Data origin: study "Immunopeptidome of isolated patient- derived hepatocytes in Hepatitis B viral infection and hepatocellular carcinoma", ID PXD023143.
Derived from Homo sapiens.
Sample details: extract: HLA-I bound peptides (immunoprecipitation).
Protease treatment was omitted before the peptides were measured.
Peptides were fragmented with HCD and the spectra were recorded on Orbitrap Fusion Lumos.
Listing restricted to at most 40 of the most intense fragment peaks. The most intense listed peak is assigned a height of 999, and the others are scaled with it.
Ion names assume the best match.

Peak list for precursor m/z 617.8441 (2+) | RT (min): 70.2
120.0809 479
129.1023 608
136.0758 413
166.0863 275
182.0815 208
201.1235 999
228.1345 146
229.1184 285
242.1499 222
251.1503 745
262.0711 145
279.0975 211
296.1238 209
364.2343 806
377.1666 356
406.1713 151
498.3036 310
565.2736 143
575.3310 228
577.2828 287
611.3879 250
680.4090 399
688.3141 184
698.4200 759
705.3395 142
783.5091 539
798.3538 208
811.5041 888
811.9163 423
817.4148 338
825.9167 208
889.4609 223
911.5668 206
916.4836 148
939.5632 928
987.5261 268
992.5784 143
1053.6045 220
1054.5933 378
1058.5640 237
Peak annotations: y1 +Y at 182.0815, y2 +N at 296.1238, b4 at 498.3036, b5 +L at 611.3879, b6 +S at 698.4200, b7 +I at 811.5041, b8 +Q at 939.5632, b9 +N at 1053.6045, y2-NH3 at 279.0975, y3-H2O at 406.1713, b6-H2O at 680.4090, a7 at 783.5091, a8 at 911.5668, Y immonium at 136.0758
Possible peptides:
  RLIDLSIQNY (99%)
Monoisotopic mass: 1233.6717 Da; Mass error: +1.5 ppm; Explained intensity: 40%; Backbone bonds with an ion: 6 of 9; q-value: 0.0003; Protein match: Apolipoprotein B-100 (APOB, P04114); Residues: 4519-4528; Neutral mass: 1233.674 Da